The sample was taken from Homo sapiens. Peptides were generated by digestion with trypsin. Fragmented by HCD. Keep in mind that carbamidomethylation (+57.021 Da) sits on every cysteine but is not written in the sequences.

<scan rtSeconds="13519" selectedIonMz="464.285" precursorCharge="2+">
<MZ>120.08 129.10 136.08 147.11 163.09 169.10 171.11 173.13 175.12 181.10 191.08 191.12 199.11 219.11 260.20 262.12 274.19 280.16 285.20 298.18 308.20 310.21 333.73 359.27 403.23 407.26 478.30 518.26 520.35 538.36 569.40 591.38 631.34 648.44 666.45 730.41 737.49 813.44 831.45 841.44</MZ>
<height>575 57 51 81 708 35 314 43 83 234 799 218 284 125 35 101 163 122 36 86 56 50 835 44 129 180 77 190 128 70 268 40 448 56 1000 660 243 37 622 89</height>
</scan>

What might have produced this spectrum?
1. (carb)-FAPPLVIK - 0.99

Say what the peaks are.
y1 (147.11) | y2 (260.20) | y3 (359.27) | y5 (569.40) | y5^2+ (285.20) | y6 (666.45) | y6^2+ (333.73) | y7 (737.49) | b1 (191.08) | b2 (262.12) | y1-H2O (129.10) | a1 (163.09) | int AP (169.10) | int PPL (308.20) | int PLV (310.21) | int PPLV (407.26) | int PPLVI (520.35) | imm F (120.08)